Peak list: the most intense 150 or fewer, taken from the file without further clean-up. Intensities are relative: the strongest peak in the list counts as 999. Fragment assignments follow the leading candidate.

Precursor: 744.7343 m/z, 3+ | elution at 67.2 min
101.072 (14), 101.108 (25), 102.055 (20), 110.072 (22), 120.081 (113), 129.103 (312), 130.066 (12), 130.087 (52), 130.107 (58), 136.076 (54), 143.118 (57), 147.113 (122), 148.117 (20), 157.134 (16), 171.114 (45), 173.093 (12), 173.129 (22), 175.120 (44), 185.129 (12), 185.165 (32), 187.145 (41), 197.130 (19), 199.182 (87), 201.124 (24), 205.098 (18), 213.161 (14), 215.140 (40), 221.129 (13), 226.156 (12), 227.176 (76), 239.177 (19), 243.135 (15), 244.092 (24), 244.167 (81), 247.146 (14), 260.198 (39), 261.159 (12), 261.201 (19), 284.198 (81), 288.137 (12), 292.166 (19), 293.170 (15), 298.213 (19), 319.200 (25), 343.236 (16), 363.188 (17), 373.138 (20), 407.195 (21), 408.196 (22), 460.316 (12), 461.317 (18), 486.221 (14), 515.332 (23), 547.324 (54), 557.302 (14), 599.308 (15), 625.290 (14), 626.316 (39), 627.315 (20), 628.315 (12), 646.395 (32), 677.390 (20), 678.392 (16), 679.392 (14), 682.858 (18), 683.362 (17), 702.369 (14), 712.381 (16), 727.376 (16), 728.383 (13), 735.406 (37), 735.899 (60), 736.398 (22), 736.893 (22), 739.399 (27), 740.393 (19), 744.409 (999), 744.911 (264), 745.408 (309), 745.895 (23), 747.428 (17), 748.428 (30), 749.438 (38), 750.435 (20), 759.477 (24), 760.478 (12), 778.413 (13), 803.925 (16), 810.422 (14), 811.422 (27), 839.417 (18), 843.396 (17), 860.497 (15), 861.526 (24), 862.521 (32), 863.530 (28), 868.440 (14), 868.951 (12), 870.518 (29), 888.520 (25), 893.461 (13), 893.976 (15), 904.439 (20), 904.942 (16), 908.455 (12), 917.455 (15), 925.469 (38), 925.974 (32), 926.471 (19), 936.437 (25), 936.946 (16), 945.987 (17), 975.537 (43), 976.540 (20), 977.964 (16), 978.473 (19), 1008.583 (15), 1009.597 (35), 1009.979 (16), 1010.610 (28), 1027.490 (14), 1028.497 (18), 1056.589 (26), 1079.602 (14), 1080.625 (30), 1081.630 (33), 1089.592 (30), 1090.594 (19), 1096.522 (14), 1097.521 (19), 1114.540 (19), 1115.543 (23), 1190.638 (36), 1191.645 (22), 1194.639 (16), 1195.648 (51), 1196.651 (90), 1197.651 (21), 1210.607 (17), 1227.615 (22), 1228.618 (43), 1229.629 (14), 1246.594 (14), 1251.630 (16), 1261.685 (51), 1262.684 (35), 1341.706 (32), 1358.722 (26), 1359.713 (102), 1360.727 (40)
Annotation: imm Q 101.072 | imm K 101.108 | imm E 102.055 | imm H 110.072 | y1-H2O+ 129.103 | y1-NH3+ 130.087 | y1-H2O+ iso1 130.107 | a2+ 143.118 | y1+ 147.113 | y1+ iso1 148.117 | b2+ 171.114 | y2-NH3+ 201.124 | b3+ 284.198 | y3+ 319.200 | y11++ 626.316 | y12++ 682.858 | y12++ iso1 683.362 | y6+ 702.369 | y13++ 739.399 | y14++ 803.925 | y7+ 839.417 | y15++ 868.440 | y16++ 925.469 | y16++ iso1 925.974 | y16++ iso2 926.471 | y11+ 1251.630
Candidates:
1. GLLVNEEILGNQIHM[+15.9949]HVTAK: 0.99
Formula: C97H162N28O30S
Theoretical neutral mass: 2231.1732 Da
Explained intensity: 20%
Bonds covered: 12 of 19
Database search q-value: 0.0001
Protein match: Translation initiation factor eIF2B subunit epsilon (EIF2B5, Q13144)
Protein's organism: Homo sapiens
Stretches of unproven order: G1-L2, G10-I13, M15-V17, T18-A19

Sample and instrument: Organism of origin: Homo sapiens. Recorded for this sample: strain: U-2 OS; material: cells. enzyme=trypsin. The mass spectrometer used was Q Exactive HF, with HCD as the fragmentation method.